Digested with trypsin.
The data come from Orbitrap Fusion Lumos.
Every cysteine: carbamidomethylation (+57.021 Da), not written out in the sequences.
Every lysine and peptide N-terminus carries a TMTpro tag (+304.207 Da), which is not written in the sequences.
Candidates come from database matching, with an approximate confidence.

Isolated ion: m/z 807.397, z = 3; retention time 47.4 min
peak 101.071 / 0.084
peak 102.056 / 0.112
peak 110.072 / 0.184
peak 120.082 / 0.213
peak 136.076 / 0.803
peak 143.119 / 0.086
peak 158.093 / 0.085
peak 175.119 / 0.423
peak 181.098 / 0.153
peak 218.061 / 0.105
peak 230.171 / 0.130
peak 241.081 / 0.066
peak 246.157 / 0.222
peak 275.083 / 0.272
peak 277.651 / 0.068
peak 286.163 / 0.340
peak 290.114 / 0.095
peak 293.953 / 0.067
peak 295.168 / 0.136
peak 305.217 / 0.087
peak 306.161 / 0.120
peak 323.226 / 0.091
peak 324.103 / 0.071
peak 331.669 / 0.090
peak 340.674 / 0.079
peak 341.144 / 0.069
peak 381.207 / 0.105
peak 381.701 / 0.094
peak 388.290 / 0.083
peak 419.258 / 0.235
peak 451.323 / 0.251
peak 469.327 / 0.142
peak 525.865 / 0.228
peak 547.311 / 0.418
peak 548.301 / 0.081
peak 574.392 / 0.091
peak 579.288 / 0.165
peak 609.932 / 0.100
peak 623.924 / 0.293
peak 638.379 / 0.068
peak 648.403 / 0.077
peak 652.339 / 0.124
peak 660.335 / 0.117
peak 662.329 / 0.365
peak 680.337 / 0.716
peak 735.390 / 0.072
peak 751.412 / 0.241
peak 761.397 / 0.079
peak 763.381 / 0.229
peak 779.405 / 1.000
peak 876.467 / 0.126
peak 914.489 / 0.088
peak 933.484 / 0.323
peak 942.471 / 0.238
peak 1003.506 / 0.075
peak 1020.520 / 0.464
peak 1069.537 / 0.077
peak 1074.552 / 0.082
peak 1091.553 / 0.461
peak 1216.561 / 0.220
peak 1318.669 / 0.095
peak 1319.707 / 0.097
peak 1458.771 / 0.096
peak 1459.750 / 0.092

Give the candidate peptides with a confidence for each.
NCTVYCGGIASGLTDQLMR
Chance of being right: 99%
Could also be: none close

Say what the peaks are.
175.119 y1 | 306.161 y2 | 662.329 y5 | 331.669 y5(2+) | 763.381 y6 | 876.467 y7 | 933.484 y8 | 1020.520 y9 | 1091.553 y10 | 1318.669 y13 | 419.258 b1 | 579.288 b2 | 680.337 b3 | 779.405 b4 | 942.471 b5 | 158.093 y1-NH3 | 761.397 b4-H2O | 652.339 a3 | 751.412 a4 | 218.061 int CG | 275.083 int CGG | 324.103 int YC | 101.071 imm. Q | 136.076 imm. Y | 305.217 tag ion